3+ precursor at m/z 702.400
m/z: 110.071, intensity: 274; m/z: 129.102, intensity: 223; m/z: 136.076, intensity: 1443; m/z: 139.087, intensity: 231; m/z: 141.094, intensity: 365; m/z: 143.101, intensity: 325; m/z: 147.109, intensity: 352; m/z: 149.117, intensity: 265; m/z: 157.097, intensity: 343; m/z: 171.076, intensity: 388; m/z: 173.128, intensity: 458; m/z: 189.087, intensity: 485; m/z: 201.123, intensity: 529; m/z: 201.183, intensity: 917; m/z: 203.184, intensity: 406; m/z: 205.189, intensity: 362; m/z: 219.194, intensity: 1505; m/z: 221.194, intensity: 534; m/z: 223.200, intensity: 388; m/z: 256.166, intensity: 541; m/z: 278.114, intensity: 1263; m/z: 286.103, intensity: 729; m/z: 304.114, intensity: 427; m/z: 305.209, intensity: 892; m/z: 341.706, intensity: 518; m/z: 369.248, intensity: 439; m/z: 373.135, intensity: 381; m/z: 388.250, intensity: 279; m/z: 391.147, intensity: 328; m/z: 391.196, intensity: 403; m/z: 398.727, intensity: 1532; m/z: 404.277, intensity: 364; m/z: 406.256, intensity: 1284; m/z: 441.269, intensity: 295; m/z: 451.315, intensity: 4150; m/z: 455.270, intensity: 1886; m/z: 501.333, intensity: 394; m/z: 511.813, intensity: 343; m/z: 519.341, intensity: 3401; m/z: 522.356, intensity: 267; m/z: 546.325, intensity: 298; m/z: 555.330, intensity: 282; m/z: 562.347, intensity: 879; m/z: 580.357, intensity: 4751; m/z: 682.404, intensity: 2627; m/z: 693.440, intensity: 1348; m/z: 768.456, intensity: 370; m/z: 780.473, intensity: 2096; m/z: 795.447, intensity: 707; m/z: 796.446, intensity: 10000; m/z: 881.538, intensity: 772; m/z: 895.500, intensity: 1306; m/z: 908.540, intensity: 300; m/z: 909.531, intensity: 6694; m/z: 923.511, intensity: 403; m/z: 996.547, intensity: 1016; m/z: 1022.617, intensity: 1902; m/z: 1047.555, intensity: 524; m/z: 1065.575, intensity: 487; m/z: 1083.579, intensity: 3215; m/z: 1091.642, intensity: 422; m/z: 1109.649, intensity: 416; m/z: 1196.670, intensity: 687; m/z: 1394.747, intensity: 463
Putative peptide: [iTRAQ8plex]-TIYNIISTDSLEK[iTRAQ8plex]
Match probability: 99%
Mods: an iTRAQ 8-plex tag on the N-terminus and an iTRAQ 8-plex tag on K13
Molecular formula: C80[13C]14H157N21[15N]2O30
Theoretical neutral mass: 2104.1877 Da
Explained intensity: 78%
Bonds covered: 12 of 12
Protein match: Large ribosomal subunit protein uL15/eL18 domain-containing protein (PTTT1_LOCUS48190, A0A8J9X6P0)
Ions assigned:
- Imm-Y, 136.076
- int(ST-H2O), 171.076
- int(IS-CO), 173.128
- int(ST), 189.087
- int(IS), 201.123
- int(YN), 278.114
- int(STD-H2O), 286.103
- int(STD), 304.114
- whole tag, 305.209
- int(STDS), 391.147
- int(IYN), 391.196
- b(1)+, 406.256
- y(1)+, 451.315
- b(2)-H2O+, 501.333
- b(2)+, 519.341
- y(2)-H2O+, 562.347
- y(2)+, 580.357
- b(3)+, 682.404
- y(3)+, 693.440
- a(4)+, 768.456
- y(4)+, 780.473
- b(4)+, 796.446
- a(5)+, 881.538
- y(5)+, 895.500
- b(5)+, 909.531
- y(6)+, 996.547
- b(6)+, 1022.617
- y(7)-H2O+, 1065.575
- y(7)+, 1083.579
- b(7)-H2O+, 1091.642
- b(7)+, 1109.649
- y(8)+, 1196.670
- b(10)-H2O+, 1394.747

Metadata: The sample was prepared from Phaeodactylum tricornutum. Sample details: material: cells. Cleavage enzyme: trypsin. Source instrument: LTQ Orbitrap Velos.